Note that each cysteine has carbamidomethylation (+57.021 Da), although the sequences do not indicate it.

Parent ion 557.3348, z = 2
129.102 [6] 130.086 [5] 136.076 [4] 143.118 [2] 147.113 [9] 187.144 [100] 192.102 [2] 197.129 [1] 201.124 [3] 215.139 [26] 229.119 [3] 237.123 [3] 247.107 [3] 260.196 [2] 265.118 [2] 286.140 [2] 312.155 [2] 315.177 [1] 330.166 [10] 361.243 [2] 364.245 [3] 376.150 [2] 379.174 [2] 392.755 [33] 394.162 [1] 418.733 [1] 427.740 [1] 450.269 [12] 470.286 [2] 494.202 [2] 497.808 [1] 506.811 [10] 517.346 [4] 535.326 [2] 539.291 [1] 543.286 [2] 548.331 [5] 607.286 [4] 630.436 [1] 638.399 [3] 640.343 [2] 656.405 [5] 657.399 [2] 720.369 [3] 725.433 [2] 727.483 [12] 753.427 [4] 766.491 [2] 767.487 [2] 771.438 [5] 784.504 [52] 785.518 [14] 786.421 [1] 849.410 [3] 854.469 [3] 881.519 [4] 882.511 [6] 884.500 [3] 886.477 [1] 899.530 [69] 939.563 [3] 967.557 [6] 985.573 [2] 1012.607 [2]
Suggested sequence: TLDGPIRTLK
Est. probability: 99%
Formula: C49H88N14O15 | Monoisotopic mass: 1112.6554 Da | Explained intensity: 83%
Peak identities: 129.102 y1-H2O, 130.086 y1-NH3, 147.113 y1, 187.144 a2, 197.129 b2-H2O, 201.124 internal-LD-CO, 215.139 b2, 229.119 internal-LD, 260.196 y2, 286.140 internal-LDG, 312.155 b3-H2O, 330.166 b3, 361.243 y3, 364.245 y6^2, 392.755 y7^2, 418.733 b8-H2O^2, 427.740 b8^2, 450.269 y8^2, 497.808 y9-H2O^2, 506.811 y9^2, 517.346 y4, 548.331 precursor-H2O^2, 630.436 y5, 725.433 a7, 727.483 y6, 753.427 b7, 766.491 y7-H2O, 784.504 y7, 854.469 b8, 881.519 y8-H2O, 882.511 y8-NH3, 899.530 y8, 939.563 a9, 967.557 b9, 1012.607 y9

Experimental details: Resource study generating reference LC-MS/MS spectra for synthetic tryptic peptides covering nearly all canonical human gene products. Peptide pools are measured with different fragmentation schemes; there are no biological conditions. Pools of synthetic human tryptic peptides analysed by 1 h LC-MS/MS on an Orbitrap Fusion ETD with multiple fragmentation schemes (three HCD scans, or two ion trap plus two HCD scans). Sample conditions: run type: standard. Fragmentation used: HCD. The sample consists of synthetic peptides.